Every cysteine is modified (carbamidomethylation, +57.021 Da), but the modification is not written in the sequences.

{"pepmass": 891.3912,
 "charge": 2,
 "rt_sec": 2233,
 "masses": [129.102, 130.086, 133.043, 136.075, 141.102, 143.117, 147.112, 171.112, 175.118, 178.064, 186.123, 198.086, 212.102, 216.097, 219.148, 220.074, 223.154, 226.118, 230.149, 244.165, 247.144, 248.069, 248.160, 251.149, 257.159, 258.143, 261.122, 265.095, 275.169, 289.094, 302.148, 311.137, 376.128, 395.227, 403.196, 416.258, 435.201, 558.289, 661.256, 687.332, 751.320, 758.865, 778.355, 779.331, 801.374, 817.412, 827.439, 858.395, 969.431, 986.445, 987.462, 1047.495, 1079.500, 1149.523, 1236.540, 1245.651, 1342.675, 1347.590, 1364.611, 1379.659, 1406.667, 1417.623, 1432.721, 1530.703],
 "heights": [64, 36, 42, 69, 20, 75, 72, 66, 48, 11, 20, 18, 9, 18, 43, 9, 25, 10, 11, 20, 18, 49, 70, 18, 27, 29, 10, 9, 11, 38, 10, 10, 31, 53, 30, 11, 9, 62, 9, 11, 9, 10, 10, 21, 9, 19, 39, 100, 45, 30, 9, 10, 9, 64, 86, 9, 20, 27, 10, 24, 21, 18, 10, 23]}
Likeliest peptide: GLSCQSYQGNEYFTK
Estimated probability: 0.99
Mods: only the fixed ones
Calculated mass: 1780.7726 Da
Cleavages seen: 13 of 14
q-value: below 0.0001
Protein: leucine--tRNA ligase (PTTT1_LOCUS47273, A0A8J9XBW5)
Location: 250-264
Observed mass: 1780.768 Da
Residues the ladder does not order: G1-L2
Peaks accounted for:
- 129.102: y1-18
- 130.086: y1-17
- 133.043: immonium C(cam)
- 136.075: immonium Y
- 143.117: a2
- 147.112: y1
- 171.112: b2
- 198.086: internal QS-18
- 216.097: internal QS
- 220.074: internal SC-28
- 230.149: a3
- 248.069: internal SC
- 248.160: y2
- 258.143: b3
- 289.094: internal CQ
- 311.137: internal YF
- 376.128: internal SCQ
- 395.227: y3
- 558.289: y4
- 687.332: y5
- 801.374: y6
- 858.395: y7
- 969.431: y8-17
- 986.445: y8
- 1149.523: y9
- 1236.540: y10
- 1347.590: y11-17
- 1364.611: y11

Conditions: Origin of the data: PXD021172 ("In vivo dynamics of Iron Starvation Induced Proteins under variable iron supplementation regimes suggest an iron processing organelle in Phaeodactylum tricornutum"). Sample organism: Phaeodactylum tricornutum. Conditions of this sample: material: cells. The sample was digested using trypsin. Spectra from Q Exactive Plus.